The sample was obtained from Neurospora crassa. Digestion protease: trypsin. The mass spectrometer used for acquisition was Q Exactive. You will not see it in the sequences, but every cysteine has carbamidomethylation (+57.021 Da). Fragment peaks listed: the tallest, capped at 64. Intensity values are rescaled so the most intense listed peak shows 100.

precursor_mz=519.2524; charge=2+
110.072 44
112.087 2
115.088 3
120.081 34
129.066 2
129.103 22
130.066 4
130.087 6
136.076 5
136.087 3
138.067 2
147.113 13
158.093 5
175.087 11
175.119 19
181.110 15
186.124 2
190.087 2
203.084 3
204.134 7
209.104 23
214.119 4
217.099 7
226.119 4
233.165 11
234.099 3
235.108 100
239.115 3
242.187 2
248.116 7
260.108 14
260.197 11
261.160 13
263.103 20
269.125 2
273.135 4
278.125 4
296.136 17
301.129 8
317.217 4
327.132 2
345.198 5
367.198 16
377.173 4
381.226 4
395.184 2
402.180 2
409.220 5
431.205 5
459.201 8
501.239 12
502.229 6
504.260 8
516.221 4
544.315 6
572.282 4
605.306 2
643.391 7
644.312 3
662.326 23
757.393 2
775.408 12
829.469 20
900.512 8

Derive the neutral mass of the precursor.
The neutral mass is 1036.490 Da, from (m/z − 1.00728) × 2.

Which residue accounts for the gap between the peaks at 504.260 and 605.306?
The gap comes to 101.046. The residue that fits is threonine (T), residue mass 101.048.

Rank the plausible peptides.
DFLGTHYGK (probable, 90%)

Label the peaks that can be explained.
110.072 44 imm. H
112.087 2 n/a
115.088 3 n/a
120.081 34 imm. F
129.066 2 n/a
129.103 22 y1-H2O
130.066 4 n/a
130.087 6 y1-NH3
136.076 5 imm. Y
136.087 3 n/a
138.067 2 n/a
147.113 13 y1
158.093 5 n/a
175.087 11 n/a
175.119 19 n/a
181.110 15 n/a
186.124 2 y2-H2O
190.087 2 n/a
203.084 3 n/a
204.134 7 y2
209.104 23 n/a
214.119 4 n/a
217.099 7 n/a
226.119 4 n/a
233.165 11 int FL-CO
234.099 3 n/a
235.108 100 a2
239.115 3 int TH
242.187 2 n/a
248.116 7 n/a
260.108 14 n/a
260.197 11 n/a
261.160 13 int FL
263.103 20 b2
269.125 2 n/a
273.135 4 int HY-CO
278.125 4 int GTH-H2O
296.136 17 int GTH
301.129 8 int HY
317.217 4 n/a
327.132 2 n/a
345.198 5 n/a
367.198 16 y3
377.173 4 n/a
381.226 4 n/a
395.184 2 n/a
402.180 2 int THY
409.220 5 int LGTH
431.205 5 n/a
459.201 8 int GTHY
501.239 12 n/a
502.229 6 n/a
504.260 8 y4
516.221 4 n/a
544.315 6 n/a
572.282 4 n/a
605.306 2 y5
643.391 7 n/a
644.312 3 y6-H2O
662.326 23 y6
757.393 2 y7-H2O
775.408 12 y7
829.469 20 n/a
900.512 8 n/a

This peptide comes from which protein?
Mitochondrial carrier protein (NCU03561, Q1K4V9), residues 102 to 110.

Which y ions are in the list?
y1, y2, y3, y4, y5, y6 and y7.

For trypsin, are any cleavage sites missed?
Missed cleavages: none.

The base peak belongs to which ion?
The annotation at m/z 235.108 is a2, which stands for the first 2 residues (DF), charge 1+, minus CO.